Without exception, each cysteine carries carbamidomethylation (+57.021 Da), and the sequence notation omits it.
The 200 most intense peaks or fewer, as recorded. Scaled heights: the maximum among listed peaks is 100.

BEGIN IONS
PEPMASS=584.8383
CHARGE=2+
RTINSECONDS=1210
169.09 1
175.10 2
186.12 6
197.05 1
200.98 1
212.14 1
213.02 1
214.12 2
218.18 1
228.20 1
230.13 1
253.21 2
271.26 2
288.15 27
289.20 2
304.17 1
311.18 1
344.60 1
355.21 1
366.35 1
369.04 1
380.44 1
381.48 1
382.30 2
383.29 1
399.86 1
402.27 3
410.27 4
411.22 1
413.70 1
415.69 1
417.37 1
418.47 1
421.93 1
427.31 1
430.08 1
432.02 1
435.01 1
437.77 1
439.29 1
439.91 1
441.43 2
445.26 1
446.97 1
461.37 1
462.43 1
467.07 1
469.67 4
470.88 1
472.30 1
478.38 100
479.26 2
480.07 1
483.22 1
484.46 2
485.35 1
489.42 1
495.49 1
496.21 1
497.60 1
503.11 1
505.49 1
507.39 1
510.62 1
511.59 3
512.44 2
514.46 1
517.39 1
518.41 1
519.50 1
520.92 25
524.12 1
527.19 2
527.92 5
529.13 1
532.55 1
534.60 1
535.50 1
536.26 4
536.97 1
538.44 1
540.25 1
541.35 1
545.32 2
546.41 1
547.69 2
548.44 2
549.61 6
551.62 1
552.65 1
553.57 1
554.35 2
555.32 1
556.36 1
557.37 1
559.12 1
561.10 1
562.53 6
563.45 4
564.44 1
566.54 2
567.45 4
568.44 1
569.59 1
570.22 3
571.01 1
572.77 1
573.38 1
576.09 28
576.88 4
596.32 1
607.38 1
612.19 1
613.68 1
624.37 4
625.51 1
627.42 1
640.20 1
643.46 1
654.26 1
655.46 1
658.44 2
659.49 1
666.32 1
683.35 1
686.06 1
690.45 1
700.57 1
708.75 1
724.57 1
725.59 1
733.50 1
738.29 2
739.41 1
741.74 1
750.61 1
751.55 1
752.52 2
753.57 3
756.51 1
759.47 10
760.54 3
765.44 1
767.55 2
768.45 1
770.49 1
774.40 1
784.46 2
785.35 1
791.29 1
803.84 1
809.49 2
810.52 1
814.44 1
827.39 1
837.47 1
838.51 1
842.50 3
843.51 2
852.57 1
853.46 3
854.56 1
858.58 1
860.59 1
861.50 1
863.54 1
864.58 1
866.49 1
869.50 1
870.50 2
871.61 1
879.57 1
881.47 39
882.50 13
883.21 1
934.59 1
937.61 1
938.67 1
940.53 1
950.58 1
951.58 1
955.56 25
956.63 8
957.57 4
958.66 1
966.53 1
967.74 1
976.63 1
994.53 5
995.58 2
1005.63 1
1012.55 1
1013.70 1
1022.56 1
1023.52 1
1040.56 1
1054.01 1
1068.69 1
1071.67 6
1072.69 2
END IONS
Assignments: y4 402.27; y7 759.47; y9 955.56; y9²⁺ 478.38; y10²⁺ 527.92; b4 410.27; b7 767.55; a2 186.12; a6 624.37; a10 994.53; precursor-H2O²⁺ 576.09; b4 iso1 411.22; y7 iso1 760.54; b7 iso1 768.45; y9 iso1 956.63
Proposed peptide: NVPVNKDAIAK
Est. probability: 95%
PTMs: none | Molecular formula: C51H89N15O16 | Monoisotopic mass: 1167.6612 Da | Error: +0.7 ppm | Intensity explained: 41% | Bonds covered: 4 of 10 | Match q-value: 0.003 | Organism: Staphylococcus aureus | Stretches of unproven order: P3-V4, N5-D7, A8-K11

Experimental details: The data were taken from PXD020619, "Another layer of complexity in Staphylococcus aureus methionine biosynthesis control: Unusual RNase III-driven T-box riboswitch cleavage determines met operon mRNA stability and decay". Sample from Staphylococcus aureus subsp. aureus str. Newman. Experimental condition: strain: Newman; material: cells; medium: chemically defined medium without methionine; treatment: methionine addition after methionine deprivation; dose: 10 mM methionine; time: 240 min after methionine addition; method: Orbitrap Elite, label-free. Proteolysis: trypsin. Method used for fragmentation: CID. Fragment m/z values are accurate only to about 0.5.